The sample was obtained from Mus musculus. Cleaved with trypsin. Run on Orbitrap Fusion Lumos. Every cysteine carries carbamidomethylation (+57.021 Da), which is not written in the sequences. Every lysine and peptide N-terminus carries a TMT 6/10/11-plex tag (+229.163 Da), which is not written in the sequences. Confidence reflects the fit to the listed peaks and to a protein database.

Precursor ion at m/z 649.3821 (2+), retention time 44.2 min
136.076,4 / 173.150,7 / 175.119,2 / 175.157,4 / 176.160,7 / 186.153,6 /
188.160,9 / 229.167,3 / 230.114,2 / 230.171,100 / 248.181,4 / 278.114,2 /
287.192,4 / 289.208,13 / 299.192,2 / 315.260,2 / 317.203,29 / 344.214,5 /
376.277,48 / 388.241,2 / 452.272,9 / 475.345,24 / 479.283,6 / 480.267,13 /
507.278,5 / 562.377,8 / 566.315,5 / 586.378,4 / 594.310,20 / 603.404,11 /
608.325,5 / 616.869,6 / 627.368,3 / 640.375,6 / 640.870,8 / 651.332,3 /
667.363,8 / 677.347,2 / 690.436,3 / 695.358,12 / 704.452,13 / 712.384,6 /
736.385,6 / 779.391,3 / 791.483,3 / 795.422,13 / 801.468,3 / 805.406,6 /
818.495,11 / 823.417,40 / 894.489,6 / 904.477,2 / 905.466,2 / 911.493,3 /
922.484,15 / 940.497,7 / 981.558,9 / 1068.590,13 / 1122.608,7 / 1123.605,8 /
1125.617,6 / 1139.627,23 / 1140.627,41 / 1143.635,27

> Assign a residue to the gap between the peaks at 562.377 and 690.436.
With a residue mass of 128.059, glutamine (Q) matches the gap of 128.059.

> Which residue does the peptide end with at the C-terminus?
The residue is lysine (K).

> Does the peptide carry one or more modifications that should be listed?
No modification to report.

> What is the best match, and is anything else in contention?
GGYTQSVK, 0.98

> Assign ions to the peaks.
y(1) +K (376.277) | y(2) +V (475.345) | y(3) +S (562.377) | y(4) +Q (690.436) | y(5) +T (791.483) | b(1) +G (287.192) | b(2) +G (344.214) | b(3) +Y (507.278) | b(4) +T (608.325) | b(5) +Q (736.385) | b(6) +S (823.417) | b(7) +V (922.484) | b(6)-H2O (805.406) | b(7)-H2O (904.477) | b(7)-NH3 (905.466) | a(3) (479.283) | a(6) (795.422) | a(7) (894.489) | p-H2O²⁺ (640.375) | p-NH3²⁺ (640.870) | Y immonium (136.076) | cleaved tag (230.171)

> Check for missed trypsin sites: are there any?
None.

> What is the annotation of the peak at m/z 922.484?
The m/z 922.484 peak is b(7), meaning the first 7 residues (GGYTQSV), charge 1+.

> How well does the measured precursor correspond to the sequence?
The calculated m/z is 649.3794, so the error is +4.1 ppm.